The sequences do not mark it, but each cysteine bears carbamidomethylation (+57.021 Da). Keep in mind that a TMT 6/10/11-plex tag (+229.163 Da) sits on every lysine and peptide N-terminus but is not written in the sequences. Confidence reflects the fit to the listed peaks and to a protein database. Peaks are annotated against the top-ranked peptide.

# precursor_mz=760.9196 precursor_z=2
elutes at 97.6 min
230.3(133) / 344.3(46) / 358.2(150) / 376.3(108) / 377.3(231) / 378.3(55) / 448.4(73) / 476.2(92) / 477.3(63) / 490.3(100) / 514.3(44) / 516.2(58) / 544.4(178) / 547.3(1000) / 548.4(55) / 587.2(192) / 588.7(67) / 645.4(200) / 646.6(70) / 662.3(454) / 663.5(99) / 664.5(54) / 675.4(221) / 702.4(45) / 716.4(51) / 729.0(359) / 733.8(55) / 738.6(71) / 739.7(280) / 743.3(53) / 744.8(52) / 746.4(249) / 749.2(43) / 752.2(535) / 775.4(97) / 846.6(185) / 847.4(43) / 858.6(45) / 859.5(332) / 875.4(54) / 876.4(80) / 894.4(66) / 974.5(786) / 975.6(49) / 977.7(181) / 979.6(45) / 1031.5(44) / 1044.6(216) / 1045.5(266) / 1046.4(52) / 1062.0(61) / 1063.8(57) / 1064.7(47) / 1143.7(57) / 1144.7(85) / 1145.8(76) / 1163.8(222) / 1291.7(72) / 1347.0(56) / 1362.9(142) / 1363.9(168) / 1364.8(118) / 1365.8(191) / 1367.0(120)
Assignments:
* 376.3 = y1 +K
* 490.3 = y2 +N
* 547.3 = y3 +G
* 662.3 = y4 +D
* 775.4 = y5 +I
* 846.6 = y6 +A
* 977.7 = y7 +M
* 1163.8 = y8 +W
* 358.2 = b1 +Q
* 544.4 = b2 +W
* 675.4 = b3 +M
* 746.4 = b4 +A
* 859.5 = b5 +I
* 974.5 = b6 +D
* 1031.5 = b7 +G
* 645.4 = y4-NH3
* 752.2 = precursor-H2O++
* 548.4 = y3 isotope
* 663.5 = y4 isotope
* 847.4 = y6 isotope
* 975.6 = b6 isotope
Proposed peptide: QWMAIDGNK, 99%
Molecular formula: C62[13C]8H111N15[15N]2O18S
Calculated monoisotopic mass: 1519.8223 Da
Error: +1.6 ppm
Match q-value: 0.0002
From protein: Pyruvate:ferredoxin oxidoreductase (PAPYR_12211, A0ABQ8U3W5)
Taxon: Paratrimastix pyriformis
Measured neutral mass: 1519.825 Da

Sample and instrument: The sample analysed here came from Paratrimastix pyriformis. Sample details: material: cells; tmt channels: differential centrifugation subcellular fractions (LOPIT). The peptides result from digestion with trypsin. MS/MS on Orbitrap Fusion, fragmentation by CID. Fragment m/z values are accurate only to about 0.5.